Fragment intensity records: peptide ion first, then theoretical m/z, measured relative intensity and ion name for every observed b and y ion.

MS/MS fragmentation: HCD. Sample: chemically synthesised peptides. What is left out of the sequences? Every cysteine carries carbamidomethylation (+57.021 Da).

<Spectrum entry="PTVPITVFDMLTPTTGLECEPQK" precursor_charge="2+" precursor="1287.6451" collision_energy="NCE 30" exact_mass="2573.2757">
<mz_values>199.11 298.18 372.22 395.23 501.27 508.31 609.36 661.30 708.43 790.34 860.40 960.45 970.52 1061.49 1101.56 1139.06 1162.54 1259.59 1315.70 1360.64 1473.73 1604.77 1719.79 1866.86</mz_values>
<intensity_values>8 12 22 6 3 7 9 15 7 10 2 12 10 9 5 9 3 100 2 39 13 11 8 11</intensity_values>
<assignment>"b(2)" "b(3)" "y(3)" "b(4)" "y(4)" "b(5)" "b(6)" "y(5)" "b(7)" "y(6)" "y(15)^2" "y(8)" "b(9)" "y(9)" "b(10)" "y(20)^2" "y(10)" "y(11)" "b(12)" "y(12)" "y(13)" "y(14)" "y(15)" "y(16)"</assignment>
</Spectrum>

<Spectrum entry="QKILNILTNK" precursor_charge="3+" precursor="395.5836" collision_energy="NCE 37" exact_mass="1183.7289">
<mz_values>147.11 238.15 257.16 261.16 362.20 370.24 475.29 483.33 588.37 597.37 702.41 710.46</mz_values>
<intensity_values>43 1 5 78 100 21 55 9 8 8 3 1</intensity_values>
<assignment>"y(1)" "y(4)^2" "b(2)" "y(2)" "y(3)" "b(3)" "y(4)" "b(4)" "y(5)" "b(5)" "y(6)" "b(6)"</assignment>
</Spectrum>

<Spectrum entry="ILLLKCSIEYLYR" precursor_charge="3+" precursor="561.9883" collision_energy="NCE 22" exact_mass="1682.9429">
<mz_values>175.12 226.14 227.18 307.67 338.18 340.26 371.24 372.19 414.75 428.73 451.27 453.34 471.30 535.82 552.26 581.44 614.33 616.31 617.35 672.85 729.39 741.47 743.37 785.94 828.50 856.46 941.59 1070.63 1103.52 1231.61 1233.69</mz_values>
<intensity_values>1 1 24 3 5 5 1 1 2 1 5 2 2 4 1 1 14 9 2 17 100 1 20 18 5 1 3 2 2 1 1</intensity_values>
<assignment>"y(1)" "y(3)^2" "b(2)" "y(4)^2" "y(2)" "b(3)" "b(6)^2" "y(5)^2" "b(7)^2" "y(6)^2" "y(3)" "b(4)" "b(8)^2" "b(9)^2" "y(8)^2" "b(5)" "y(4)" "y(9)^2" "b(10)^2" "y(10)^2" "y(11)^2" "b(6)" "y(5)" "y(12)^2" "b(7)" "y(6)" "b(8)" "b(9)" "y(8)" "y(9)" "b(10)"</assignment>
</Spectrum>

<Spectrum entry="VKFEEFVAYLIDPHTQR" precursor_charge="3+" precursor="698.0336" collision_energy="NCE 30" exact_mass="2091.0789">
<mz_values>175.12 228.17 271.15 319.67 377.19 433.73 490.27 638.34 670.37 753.36 780.39 866.45 879.46 932.97 950.50 979.53 1113.56 1142.60 1226.65</mz_values>
<intensity_values>16 27 11 58 12 13 15 100 15 46 17 41 15 16 26 22 25 19 15</intensity_values>
<assignment>"y(1)" "b(2)" "y(4)^2" "y(5)^2" "y(6)^2" "y(7)^2" "y(8)^2" "y(5)" "b(11)^2" "y(6)" "b(6)" "y(7)" "b(7)" "y(15)^2" "b(8)" "y(8)" "b(9)" "y(9)" "b(10)"</assignment>
</Spectrum>

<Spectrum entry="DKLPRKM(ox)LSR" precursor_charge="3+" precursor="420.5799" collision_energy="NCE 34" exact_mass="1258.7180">
<mz_values>175.12 244.13 262.15 357.21 403.74 452.26 499.79 508.81 572.85</mz_values>
<intensity_values>28 16 4 7 3 100 3 60 7</intensity_values>
<assignment>"y(1)" "b(2)" "y(2)" "b(3)" "y(6)^2" "y(7)^2" "b(8)^2" "y(8)^2" "y(9)^2"</assignment>
</Spectrum>

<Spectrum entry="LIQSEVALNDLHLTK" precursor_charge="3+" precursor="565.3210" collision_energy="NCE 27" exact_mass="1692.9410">
<mz_values>147.11 227.18 248.16 306.20 355.23 361.24 420.73 442.27 477.27 498.30 512.79 562.33 571.31 611.39 626.85 670.36 670.38 734.39 741.41 790.94 840.46 953.54 1024.58 1123.65 1252.69 1339.72</mz_values>
<intensity_values>6 40 10 1 11 8 3 2 9 8 16 15 2 7 8 48 48 100 5 14 29 18 26 9 4 3</intensity_values>
<assignment>"y(1)" "b(2)" "y(2)" "y(5)^2" "b(3)" "y(3)" "y(7)^2" "b(4)" "y(8)^2" "y(4)" "y(9)^2" "y(10)^2" "b(5)" "y(5)" "y(11)^2" "y(12)^2" "b(6)" "y(13)^2" "b(7)" "y(14)^2" "y(7)" "y(8)" "y(9)" "y(10)" "y(11)" "y(12)"</assignment>
</Spectrum>

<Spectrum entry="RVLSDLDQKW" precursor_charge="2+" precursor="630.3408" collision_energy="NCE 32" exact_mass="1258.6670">
<mz_values>205.10 256.18 286.16 333.19 342.71 369.26 400.22 456.29 461.25 464.25 528.30 571.32 576.28 684.40 689.36 799.43 804.39 891.42 927.49 1004.50 1055.58 1103.57</mz_values>
<intensity_values>8 3 1 23 1 10 3 5 7 1 3 51 1 24 3 100 1 1 56 1 8 1</intensity_values>
<assignment>"y(1)" "b(2)" "b(5)^2" "y(2)" "b(6)^2" "b(3)" "b(7)^2" "b(4)" "y(3)" "b(8)^2" "b(9)^2" "b(5)" "y(4)" "b(6)" "y(5)" "b(7)" "y(6)" "y(7)" "b(8)" "y(8)" "b(9)" "y(9)"</assignment>
</Spectrum>

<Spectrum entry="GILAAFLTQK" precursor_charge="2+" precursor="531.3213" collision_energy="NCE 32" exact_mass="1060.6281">
<mz_values>147.11 171.11 275.17 284.20 318.69 354.21 355.23 376.22 389.73 426.27 446.27 489.30 573.34 636.37 686.42 707.41 778.45 787.47 891.53</mz_values>
<intensity_values>6 50 13 43 1 1 8 37 1 4 3 21 2 41 1 92 100 1 54</intensity_values>
<assignment>"y(1)" "b(2)" "y(2)" "b(3)" "y(5)^2" "y(6)^2" "b(4)" "y(3)" "y(7)^2" "b(5)" "y(8)^2" "y(4)" "b(6)" "y(5)" "b(7)" "y(6)" "y(7)" "b(8)" "y(8)"</assignment>
</Spectrum>

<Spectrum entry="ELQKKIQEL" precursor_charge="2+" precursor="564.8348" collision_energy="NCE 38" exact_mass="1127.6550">
<mz_values>132.10 243.13 261.14 371.19 434.77 499.29 500.31 627.38 630.38 740.47 758.48 868.53 886.54</mz_values>
<intensity_values>59 100 6 47 20 19 9 32 32 11 39 17 9</intensity_values>
<assignment>"y(1)" "b(2)" "y(2)" "b(3)" "b(7)^2" "b(4)" "y(8)^2" "b(5)" "y(5)" "b(6)" "y(6)" "b(7)" "y(7)"</assignment>
</Spectrum>

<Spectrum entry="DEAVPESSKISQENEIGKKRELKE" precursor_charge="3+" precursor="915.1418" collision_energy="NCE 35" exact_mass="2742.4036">
<mz_values>148.06 245.08 276.16 316.11 389.24 415.18 494.30 518.28 550.84 672.39 674.38 736.91 800.94 802.48 844.45 900.99 930.57 965.04 987.59 1008.56 1052.07 1100.68 1116.60 1165.12 1214.66 1229.72 1250.17 1343.76 1472.81</mz_values>
<intensity_values>1 100 3 99 1 4 2 1 2 1 4 1 1 4 4 3 1 2 7 2 7 3 3 29 1 1 1 1 1</intensity_values>
<assignment>"y(1)" "b(2)" "y(2)" "b(3)" "y(3)" "b(4)" "y(8)^2" "y(4)" "y(9)^2" "y(11)^2" "y(5)" "y(12)^2" "y(13)^2" "y(6)" "y(14)^2" "y(15)^2" "y(7)" "y(16)^2" "y(8)" "y(17)^2" "y(18)^2" "y(9)" "y(19)^2" "y(20)^2" "y(21)^2" "y(10)" "y(22)^2" "y(11)" "y(12)"</assignment>
</Spectrum>